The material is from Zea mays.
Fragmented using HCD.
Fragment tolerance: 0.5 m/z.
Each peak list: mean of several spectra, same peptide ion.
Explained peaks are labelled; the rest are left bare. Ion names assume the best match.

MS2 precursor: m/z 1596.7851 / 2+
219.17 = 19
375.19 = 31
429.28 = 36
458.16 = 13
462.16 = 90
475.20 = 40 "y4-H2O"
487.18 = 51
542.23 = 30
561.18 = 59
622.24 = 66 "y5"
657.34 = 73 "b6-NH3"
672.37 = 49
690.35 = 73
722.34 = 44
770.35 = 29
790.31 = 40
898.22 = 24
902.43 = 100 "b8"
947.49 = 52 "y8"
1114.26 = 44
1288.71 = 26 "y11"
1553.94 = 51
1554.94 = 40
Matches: {"IADQFVEVPGGTNNNNYANVQLIVEM(+15.99)AQK": 0.60, "other": 0.40}